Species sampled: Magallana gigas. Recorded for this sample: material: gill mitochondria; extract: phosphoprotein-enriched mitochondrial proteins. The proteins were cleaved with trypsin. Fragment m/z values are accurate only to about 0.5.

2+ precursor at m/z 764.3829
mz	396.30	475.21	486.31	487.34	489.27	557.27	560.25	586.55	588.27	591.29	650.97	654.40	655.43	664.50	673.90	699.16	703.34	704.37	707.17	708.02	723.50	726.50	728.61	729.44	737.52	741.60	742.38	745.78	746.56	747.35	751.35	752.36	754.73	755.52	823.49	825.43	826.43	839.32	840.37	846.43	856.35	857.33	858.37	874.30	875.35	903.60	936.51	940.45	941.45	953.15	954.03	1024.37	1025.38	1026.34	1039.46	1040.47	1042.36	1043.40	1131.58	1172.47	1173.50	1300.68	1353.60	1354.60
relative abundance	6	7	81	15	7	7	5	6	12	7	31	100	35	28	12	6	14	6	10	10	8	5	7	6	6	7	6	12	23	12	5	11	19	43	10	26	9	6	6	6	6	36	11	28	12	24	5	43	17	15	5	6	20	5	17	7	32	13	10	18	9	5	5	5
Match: ISC(cam)QVDGNPAPTIR [0.50]; alternatively ISC(cam)QVDGNPAPTLR [0.50]
Identified fragments for the leading candidate: 486.31 = y4 | 487.34 = y4+i | 489.27 = b4 | 557.27 = y5 | 560.25 = a5 | 588.27 = b5 | 654.40 = y6 | 655.43 = y6+i | 664.50 = y12^2 | 703.34 = b6 | 704.37 = b6+i | 708.02 = y13^2 | 751.35 = y7-NH3 | 755.52 = p-H2O^2 | 825.43 = y8 | 826.43 = y8+i | 846.43 = a8 | 856.35 = b8-H2O | 857.33 = b8-NH3 | 858.37 = b8-NH3+i | 874.30 = b8 | 875.35 = b8+i | 940.45 = y9 | 941.45 = y9+i | 1024.37 = b10-H2O | 1025.38 = b10-NH3 | 1026.34 = b10-NH3+i | 1039.46 = y10 | 1040.47 = y10+i | 1042.36 = b10 | 1043.40 = b10+i | 1353.60 = b13 | 1354.60 = b13+i